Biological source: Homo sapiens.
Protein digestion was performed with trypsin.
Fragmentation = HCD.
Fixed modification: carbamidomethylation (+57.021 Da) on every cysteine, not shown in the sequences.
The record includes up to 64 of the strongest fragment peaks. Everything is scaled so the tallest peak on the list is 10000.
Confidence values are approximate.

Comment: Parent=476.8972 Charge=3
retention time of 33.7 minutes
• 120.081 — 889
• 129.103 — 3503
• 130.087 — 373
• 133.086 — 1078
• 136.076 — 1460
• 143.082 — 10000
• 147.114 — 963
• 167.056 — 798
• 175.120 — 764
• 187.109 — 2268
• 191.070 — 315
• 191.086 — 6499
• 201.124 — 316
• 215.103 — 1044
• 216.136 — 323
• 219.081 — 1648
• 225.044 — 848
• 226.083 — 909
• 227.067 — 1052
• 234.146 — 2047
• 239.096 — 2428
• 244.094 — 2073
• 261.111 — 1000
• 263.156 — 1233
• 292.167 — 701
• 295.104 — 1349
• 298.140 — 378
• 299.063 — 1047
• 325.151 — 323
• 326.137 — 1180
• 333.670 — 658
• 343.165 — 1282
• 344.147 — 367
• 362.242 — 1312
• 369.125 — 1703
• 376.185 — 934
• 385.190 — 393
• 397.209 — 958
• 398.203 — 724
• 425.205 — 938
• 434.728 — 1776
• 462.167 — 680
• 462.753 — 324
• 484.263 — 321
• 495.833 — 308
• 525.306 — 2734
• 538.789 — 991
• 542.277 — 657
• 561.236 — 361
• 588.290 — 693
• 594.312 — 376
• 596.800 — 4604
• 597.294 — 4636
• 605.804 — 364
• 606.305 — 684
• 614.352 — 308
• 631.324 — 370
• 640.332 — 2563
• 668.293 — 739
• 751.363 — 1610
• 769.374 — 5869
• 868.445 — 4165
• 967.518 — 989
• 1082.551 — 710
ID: SMQDVVEDYKSK (99%)
Modified residues: none | Precursor mass error: +6.7 ppm | Cleavages seen: 10 of 11 | Organism: Homo sapiens | Stretches of unproven order: S1-M2
Identified fragments:
• 120.081 — 889 [n/a]
• 129.103 — 3503 [y(1)-H2O]
• 130.087 — 373 [y(1)-NH3]
• 133.086 — 1078 [n/a]
• 136.076 — 1460 [imm Y]
• 143.082 — 10000 [n/a]
• 147.114 — 963 [y(1)]
• 167.056 — 798 [n/a]
• 175.120 — 764 [n/a]
• 187.109 — 2268 [internal-DV-CO]
• 191.070 — 315 [n/a]
• 191.086 — 6499 [a(2)]
• 201.124 — 316 [n/a]
• 215.103 — 1044 [internal-DV]
• 216.136 — 323 [y(2)-H2O]
• 219.081 — 1648 [b(2)]
• 225.044 — 848 [n/a]
• 226.083 — 909 [n/a]
• 227.067 — 1052 [n/a]
• 234.146 — 2047 [y(2)]
• 239.096 — 2428 [n/a]
• 244.094 — 2073 [internal-QD]
• 261.111 — 1000 [n/a]
• 263.156 — 1233 [y(4)++]
• 292.167 — 701 [internal-YK]
• 295.104 — 1349 [n/a]
• 298.140 — 378 [n/a]
• 299.063 — 1047 [n/a]
• 325.151 — 323 [n/a]
• 326.137 — 1180 [internal-VED-H2O]
• 333.670 — 658 [n/a]
• 343.165 — 1282 [internal-QDV]
• 344.147 — 367 [internal-VED]
• 362.242 — 1312 [y(3)]
• 369.125 — 1703 [n/a]
• 376.185 — 934 [y(6)-H2O++]
• 385.190 — 393 [y(6)++]
• 397.209 — 958 [n/a]
• 398.203 — 724 [n/a]
• 425.205 — 938 [n/a]
• 434.728 — 1776 [y(7)++]
• 462.167 — 680 [b(4)]
• 462.753 — 324 [n/a]
• 484.263 — 321 [y(8)++]
• 495.833 — 308 [n/a]
• 525.306 — 2734 [y(4)]
• 538.789 — 991 [n/a]
• 542.277 — 657 [n/a]
• 561.236 — 361 [b(5)]
• 588.290 — 693 [n/a]
• 594.312 — 376 [n/a]
• 596.800 — 4604 [y(10)-H2O++]
• 597.294 — 4636 [y(10)-NH3++]
• 605.804 — 364 [y(10)++]
• 606.305 — 684 [n/a]
• 614.352 — 308 [n/a]
• 631.324 — 370 [n/a]
• 640.332 — 2563 [y(5)]
• 668.293 — 739 [n/a]
• 751.363 — 1610 [y(6)-H2O]
• 769.374 — 5869 [y(6)]
• 868.445 — 4165 [y(7)]
• 967.518 — 989 [y(8)]
• 1082.551 — 710 [y(9)]